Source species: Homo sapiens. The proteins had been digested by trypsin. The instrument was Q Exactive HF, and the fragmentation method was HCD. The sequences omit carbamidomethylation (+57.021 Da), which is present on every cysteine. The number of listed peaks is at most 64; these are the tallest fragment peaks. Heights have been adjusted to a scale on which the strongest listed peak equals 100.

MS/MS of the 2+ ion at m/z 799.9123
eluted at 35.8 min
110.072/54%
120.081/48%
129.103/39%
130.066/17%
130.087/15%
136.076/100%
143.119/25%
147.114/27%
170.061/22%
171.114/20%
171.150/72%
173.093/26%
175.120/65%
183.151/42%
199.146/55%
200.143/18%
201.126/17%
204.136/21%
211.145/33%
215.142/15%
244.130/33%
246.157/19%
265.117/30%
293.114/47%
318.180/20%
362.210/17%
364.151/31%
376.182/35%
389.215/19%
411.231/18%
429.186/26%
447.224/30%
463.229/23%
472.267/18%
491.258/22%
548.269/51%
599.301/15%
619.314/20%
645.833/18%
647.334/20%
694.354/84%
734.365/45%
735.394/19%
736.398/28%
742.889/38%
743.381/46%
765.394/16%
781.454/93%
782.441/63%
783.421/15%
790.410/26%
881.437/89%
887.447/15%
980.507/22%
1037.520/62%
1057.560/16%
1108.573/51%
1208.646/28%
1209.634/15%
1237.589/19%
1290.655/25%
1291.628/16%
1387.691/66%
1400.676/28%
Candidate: VVYEAGVFSVTAGDGK 0.99
Mods: none
Precursor mass error: +7.0 ppm
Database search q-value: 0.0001
Protein's organism: Homo sapiens
Peak identities:
120.081 F immonium
129.103 y1-H2O
130.087 y1-NH3
136.076 Y immonium
147.114 y1
171.150 a2
199.146 b2
204.136 y2
362.210 b3
364.151 int YEA
376.182 y4
447.224 y5
491.258 b4
548.269 y6
619.314 b6
647.334 y7
734.365 y8
881.437 y9
980.507 y10
1037.520 y11
1108.573 y12
1237.589 y13
1400.676 y14